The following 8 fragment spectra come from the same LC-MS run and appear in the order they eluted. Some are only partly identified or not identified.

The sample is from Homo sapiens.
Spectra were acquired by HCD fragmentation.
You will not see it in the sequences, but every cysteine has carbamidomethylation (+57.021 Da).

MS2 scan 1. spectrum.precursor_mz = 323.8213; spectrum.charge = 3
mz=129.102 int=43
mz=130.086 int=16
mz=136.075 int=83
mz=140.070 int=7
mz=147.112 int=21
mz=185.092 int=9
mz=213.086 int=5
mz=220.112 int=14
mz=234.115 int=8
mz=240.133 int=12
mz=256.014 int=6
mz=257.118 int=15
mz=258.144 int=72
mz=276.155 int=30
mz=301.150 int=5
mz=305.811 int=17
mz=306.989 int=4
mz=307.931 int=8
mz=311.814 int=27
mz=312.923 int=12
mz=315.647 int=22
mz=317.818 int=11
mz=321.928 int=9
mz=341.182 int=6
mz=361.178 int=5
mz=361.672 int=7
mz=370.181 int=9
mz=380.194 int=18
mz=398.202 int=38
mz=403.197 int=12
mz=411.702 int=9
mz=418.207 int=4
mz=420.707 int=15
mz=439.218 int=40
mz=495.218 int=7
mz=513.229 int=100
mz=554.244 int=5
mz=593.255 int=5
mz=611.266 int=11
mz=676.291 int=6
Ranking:
#1 ETKGDYEK (prob. 99%)
Precursor error: -3.1 ppm | Backbone bonds with an ion: 7 of 7 | Protein: Annexin A1 (ANXA1, P04083) | Species: Homo sapiens
Matched peaks: y1-H2O (129.102), y1-NH3 (130.086), Imm-Y (136.075), y1 (147.112), b2-H2O (213.086), y3++ (220.112), b5-H2O++ (257.118), y2-H2O (258.144), y2 (276.155), internal KGD (301.150), prec-H2O+++ (317.818), b3-H2O (341.182), y6-H2O++ (361.178), y6-NH3++ (361.672), y6++ (370.181), b4-H2O (398.202), y7-H2O++ (411.702), y7++ (420.707), y3 (439.218), b5-H2O (513.229), y4 (554.244), y5-H2O (593.255), y5 (611.266), b6-H2O (676.291)

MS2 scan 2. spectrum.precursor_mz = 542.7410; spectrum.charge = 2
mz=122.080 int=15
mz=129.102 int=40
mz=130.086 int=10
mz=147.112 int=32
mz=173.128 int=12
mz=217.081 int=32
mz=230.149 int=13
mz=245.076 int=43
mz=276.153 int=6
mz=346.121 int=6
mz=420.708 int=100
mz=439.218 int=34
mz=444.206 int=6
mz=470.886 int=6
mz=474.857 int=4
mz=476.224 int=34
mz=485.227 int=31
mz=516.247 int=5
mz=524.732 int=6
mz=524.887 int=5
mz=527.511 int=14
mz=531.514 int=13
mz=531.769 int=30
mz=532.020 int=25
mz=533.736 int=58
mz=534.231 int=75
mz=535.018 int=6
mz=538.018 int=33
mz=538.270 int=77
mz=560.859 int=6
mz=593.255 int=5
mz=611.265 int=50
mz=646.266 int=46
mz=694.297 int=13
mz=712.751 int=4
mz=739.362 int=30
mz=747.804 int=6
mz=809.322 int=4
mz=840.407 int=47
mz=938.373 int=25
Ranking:
#1 DETKGDYEK (prob. 99%)
Precursor error: -4.2 ppm | Backbone bonds with an ion: 7 of 8 | Protein: Annexin A1 (ANXA1, P04083) | Species: Homo sapiens
Matched peaks: y1-H2O (129.102), y1-NH3 (130.086), y1 (147.112), a2 (217.081), internal TK (230.149), b2 (245.076), y2 (276.153), b3 (346.121), y7++ (420.708), y3 (439.218), y8-H2O++ (476.224), y8++ (485.227), prec-H2O++ (533.736), prec-NH3++ (534.231), y5-H2O (593.255), y5 (611.265), b6 (646.266), y6 (739.362), b7 (809.322), y7 (840.407), b8 (938.373)

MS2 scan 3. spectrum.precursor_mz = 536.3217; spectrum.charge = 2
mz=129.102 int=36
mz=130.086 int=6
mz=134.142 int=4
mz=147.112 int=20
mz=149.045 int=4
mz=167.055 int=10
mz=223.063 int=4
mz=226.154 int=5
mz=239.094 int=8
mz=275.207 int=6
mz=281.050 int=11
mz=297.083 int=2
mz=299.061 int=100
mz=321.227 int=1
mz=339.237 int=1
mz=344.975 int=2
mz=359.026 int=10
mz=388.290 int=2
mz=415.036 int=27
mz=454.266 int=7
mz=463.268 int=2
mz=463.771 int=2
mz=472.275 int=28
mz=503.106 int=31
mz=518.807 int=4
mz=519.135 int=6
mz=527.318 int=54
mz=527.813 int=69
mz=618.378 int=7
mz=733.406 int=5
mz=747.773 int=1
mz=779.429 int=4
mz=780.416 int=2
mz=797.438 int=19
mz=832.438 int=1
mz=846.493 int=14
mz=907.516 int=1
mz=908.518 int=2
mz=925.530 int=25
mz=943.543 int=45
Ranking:
#1 KPLDETLKK (prob. 99%)
Precursor error: -4.4 ppm | Backbone bonds with an ion: 7 of 8 | Protein: Annexin A1 (ANXA1, P04083) | Species: Homo sapiens
Matched peaks: y1-H2O (129.102), y1-NH3 (130.086), y1 (147.112), b2 (226.154), y2 (275.207), b3-H2O (321.227), b3 (339.237), y3 (388.290), b4 (454.266), b8++ (463.268), b8++ M+1 (463.771), y8++ (472.275), prec-H2O++ (527.318), prec-NH3++ (527.813), y5 (618.378), y6 (733.406), b7-H2O (779.429), b7-NH3 (780.416), b7 (797.438), y7 (846.493), b8-H2O (907.516), b8 (925.530), y8 (943.543)

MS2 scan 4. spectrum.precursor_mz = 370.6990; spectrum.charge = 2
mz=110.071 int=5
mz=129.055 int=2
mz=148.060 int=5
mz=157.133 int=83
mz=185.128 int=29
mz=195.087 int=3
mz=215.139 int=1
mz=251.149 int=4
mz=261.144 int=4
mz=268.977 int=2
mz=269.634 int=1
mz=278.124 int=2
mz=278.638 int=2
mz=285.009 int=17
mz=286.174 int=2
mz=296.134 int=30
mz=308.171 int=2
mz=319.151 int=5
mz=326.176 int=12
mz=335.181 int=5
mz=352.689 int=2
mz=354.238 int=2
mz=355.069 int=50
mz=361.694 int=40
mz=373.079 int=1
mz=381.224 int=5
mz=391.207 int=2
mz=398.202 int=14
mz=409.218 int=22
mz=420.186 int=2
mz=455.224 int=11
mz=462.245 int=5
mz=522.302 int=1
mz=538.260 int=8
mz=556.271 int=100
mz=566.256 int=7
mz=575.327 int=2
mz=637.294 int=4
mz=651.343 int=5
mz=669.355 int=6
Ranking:
#1 ALTGHLE (prob. 99%)
Precursor error: -4.1 ppm | Backbone bonds with an ion: 6 of 6 | Protein: Annexin A1 (ANXA1, P04083) | Species: Homo sapiens
Matched peaks: Imm-H (110.071), y1 (148.060), a2 (157.133), b2 (185.128), internal GH (195.087), internal LT (215.139), internal HL (251.149), y2 (261.144), y5-H2O++ (269.634), internal TGH-H2O (278.124), y5++ (278.638), b3 (286.174), internal TGH (296.134), internal GHL (308.171), y6-H2O++ (326.176), y6++ (335.181), prec-H2O++ (361.694), y3 (398.202), internal LTGH (409.218), y4 (455.224), b5-H2O (462.245), y5-H2O (538.260), y5 (556.271), b6-H2O (575.327), y6-H2O (651.343), y6 (669.355)

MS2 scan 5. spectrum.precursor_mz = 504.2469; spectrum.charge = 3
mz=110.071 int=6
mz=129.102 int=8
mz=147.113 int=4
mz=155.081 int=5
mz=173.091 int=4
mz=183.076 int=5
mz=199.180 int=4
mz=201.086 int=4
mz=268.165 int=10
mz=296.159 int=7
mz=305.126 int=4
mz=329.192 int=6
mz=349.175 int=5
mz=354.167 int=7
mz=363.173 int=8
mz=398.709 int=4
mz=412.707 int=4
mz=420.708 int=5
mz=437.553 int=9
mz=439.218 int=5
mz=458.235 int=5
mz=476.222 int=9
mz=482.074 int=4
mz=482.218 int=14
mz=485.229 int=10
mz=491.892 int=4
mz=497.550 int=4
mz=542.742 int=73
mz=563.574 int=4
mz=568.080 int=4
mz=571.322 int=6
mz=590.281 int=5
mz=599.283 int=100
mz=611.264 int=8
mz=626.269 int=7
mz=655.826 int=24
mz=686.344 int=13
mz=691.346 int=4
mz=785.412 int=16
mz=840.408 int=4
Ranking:
#1 Q[Deamidated]AILDETKGDYEK (prob. 99%)
Precursor error: -0.7 ppm | Backbone bonds with an ion: 9 of 12 | Protein: Annexin A1 (ANXA1, P04083) | Species: Homo sapiens
Matched peaks: y1-H2O (129.102), y1 (147.113), a2 (173.091), b2-H2O (183.076), b2 (201.086), b3-H2O (296.159), y7++ (420.708), y11+++ (437.553), y3 (439.218), y8-H2O++ (476.222), y8++ (485.229), y9++ (542.742), y10-H2O++ (590.281), y10++ (599.283), y5 (611.264), y11++ (655.826), y12++ (691.346), y7 (840.408)

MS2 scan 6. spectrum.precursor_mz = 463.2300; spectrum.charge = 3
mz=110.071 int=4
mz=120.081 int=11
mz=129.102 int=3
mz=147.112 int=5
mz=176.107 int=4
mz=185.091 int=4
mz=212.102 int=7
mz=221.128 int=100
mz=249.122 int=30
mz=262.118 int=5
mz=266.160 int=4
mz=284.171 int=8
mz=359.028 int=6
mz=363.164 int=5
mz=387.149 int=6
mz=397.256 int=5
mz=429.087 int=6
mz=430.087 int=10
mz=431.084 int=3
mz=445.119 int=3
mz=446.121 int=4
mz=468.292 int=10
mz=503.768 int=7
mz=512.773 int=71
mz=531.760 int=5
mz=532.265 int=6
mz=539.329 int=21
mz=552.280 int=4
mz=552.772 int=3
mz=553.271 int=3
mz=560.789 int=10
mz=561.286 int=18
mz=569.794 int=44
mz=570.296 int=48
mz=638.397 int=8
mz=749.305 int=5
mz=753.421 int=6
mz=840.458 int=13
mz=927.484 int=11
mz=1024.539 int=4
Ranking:
#1 TFNPSSDVAALHK isolated at M+1 (prob. 60%)
#2 TFN[Deamidated]PSSDVAALHK (prob. 30%)
Deamidation and a 13C precursor both add about 1 Da.
Protein: Annexin A1 (ANXA1, P04083) | Species: Homo sapiens
Matched peaks for the leading candidate: Imm-H (110.071), Imm-F (120.081), y1-H2O (129.102), y1 (147.112), internal PS (185.091), internal NP (212.102), a2 (221.128), b2 (249.122), internal FN (262.118), y2-H2O (266.160), y2 (284.171), b3 (363.164), internal PSSD (387.149), y3 (397.256), y4 (468.292), y10-H2O++ (503.768), y10++ (512.773), y5 (539.329), y11-H2O++ (560.789), y11-NH3++ (561.286), y11++ (569.794), y11++ M+1 (570.296), y6 (638.397), b7 (749.305), y7 (753.421), y8 (840.458), y9 (927.484), y10 (1024.539)

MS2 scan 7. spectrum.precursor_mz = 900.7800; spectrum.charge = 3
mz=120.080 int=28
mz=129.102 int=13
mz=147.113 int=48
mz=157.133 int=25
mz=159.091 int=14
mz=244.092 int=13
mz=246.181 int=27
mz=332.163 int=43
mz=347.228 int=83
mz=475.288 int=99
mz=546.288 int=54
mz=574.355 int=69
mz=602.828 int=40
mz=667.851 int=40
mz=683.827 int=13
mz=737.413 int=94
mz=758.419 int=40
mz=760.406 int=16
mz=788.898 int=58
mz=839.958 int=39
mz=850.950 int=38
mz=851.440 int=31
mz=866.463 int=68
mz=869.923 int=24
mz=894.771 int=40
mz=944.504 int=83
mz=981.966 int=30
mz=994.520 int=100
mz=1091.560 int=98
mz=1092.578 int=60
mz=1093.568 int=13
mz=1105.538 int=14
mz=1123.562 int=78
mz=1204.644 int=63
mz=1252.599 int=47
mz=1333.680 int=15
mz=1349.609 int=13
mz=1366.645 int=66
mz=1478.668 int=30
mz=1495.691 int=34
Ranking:
#1 EFLK[Acetyl]QAWFIENEEQEYVQTVK (prob. 50%)
#2 [Acetyl]-EFLKQAWFIENEEQEYVQTVK (prob. 40%)
The fragments leave the site open.
Protein: Annexin A1 (ANXA1, P04083) | Species: Homo sapiens
Matched peaks for the leading candidate: Imm-F (120.080), y1-H2O (129.102), y1 (147.113), Imm-W (159.091), internal EN (244.092), y2 (246.181), y3 (347.228), y4 (475.288), y5 (574.355), y11++ (683.827), y6 (737.413), y7 (866.463), prec-H2O+++ (894.771), y8 (994.520), y9 (1123.562), y10 (1252.599), y11-NH3 (1349.609), y11 (1366.645), y12-NH3 (1478.668), y12 (1495.691)

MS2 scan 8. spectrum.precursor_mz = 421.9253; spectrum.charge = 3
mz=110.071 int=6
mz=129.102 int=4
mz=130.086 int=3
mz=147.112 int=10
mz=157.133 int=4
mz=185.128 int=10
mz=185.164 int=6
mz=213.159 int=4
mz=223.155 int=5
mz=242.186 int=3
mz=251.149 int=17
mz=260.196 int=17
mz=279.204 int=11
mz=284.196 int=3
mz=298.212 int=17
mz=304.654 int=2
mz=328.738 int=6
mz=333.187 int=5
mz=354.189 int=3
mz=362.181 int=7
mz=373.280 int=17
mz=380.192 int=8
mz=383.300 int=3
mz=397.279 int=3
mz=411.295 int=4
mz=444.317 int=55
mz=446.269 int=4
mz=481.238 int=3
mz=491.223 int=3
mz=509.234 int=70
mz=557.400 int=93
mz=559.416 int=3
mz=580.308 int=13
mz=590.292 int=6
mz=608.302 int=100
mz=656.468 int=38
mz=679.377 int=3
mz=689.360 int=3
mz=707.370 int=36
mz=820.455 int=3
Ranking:
#1 HLEEVVLALLK (prob. 99%)
Precursor error: -4.5 ppm | Backbone bonds with an ion: 9 of 10 | Protein: Annexin A1 (ANXA1, P04083) | Species: Homo sapiens
Matched peaks: Imm-H (110.071), y1-H2O (129.102), y1-NH3 (130.086), y1 (147.112), internal LA-CO (157.133), internal LA (185.128), internal VL-CO (185.164), internal VL (213.159), a2 (223.155), y2-H2O (242.186), b2 (251.149), y2 (260.196), y5++ (279.204), internal VLA (284.196), internal LAL (298.212), b5++ (304.654), y6++ (328.738), b6++ (354.189), b3-H2O (362.181), y3 (373.280), b3 (380.192), internal VLAL (397.279), internal LALL (411.295), y4 (444.317), a4 (481.238), b4-H2O (491.223), b4 (509.234), y5 (557.400), a5 (580.308), b5-H2O (590.292), b5 (608.302), y6 (656.468), a6 (679.377), b6-H2O (689.360), b6 (707.370), b7 (820.455)